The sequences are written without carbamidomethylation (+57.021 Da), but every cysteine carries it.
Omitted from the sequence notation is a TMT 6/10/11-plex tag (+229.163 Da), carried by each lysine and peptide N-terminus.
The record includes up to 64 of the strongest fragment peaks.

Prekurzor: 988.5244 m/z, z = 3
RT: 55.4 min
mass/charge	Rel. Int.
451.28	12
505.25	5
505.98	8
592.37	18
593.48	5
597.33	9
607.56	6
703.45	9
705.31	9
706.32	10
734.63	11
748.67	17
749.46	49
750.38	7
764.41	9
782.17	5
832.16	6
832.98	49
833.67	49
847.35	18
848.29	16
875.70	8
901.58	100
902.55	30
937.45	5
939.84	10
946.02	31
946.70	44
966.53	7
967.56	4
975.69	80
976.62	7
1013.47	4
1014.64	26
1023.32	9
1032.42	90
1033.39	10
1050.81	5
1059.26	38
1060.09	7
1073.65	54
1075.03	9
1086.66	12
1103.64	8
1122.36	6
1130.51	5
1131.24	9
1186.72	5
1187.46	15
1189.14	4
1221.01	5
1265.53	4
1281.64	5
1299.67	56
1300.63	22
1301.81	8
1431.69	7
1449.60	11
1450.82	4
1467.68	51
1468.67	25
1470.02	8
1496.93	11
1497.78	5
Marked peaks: 505.25 y2, 592.37 y3, 705.31 y4, 901.58 y6, 451.28 y6++, 1014.64 y7, 607.56 y9++, 1496.93 y11, 832.98 y13++, 946.02 y15++, 1059.26 y17++, 1131.24 y19++, 703.45 b4, 847.35 b6, 1073.65 b8, 1299.67 b10, 1467.68 b12, 734.63 b12++, 939.84 b15++, 975.69 b16++, 1032.42 b17++, 1186.72 b20++, 1281.64 b10-H2O, 966.53 b16-H2O++, 593.48 y3 iso1, 902.55 y6 iso1, 1300.63 b10 iso1, 1468.67 b12 iso1, 1497.78 y11 iso1
Peptide: CLEAGSPEPEPAPWQALPVLSEK
Reliability: 0.99
Mods: only the fixed ones | Chemical formula: C128[13C]8H213N29[15N]2O40S | Precursor mass error: -0.1 ppm | Backbone bonds with an ion: 12 of 22 | Protein match: Probable inactive tRNA-specific adenosine deaminase-like protein 3 (ADAT3, Q96EY9) | Protein positions: 13-35 | Organism: Homo sapiens

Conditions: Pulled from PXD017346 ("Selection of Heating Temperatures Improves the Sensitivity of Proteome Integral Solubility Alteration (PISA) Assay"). The sample was obtained from Homo sapiens. Proteins were digested with trypsin. Instrument = Orbitrap Fusion; fragmentation = CID. Expect fragment mass errors of up to 0.5 m/z.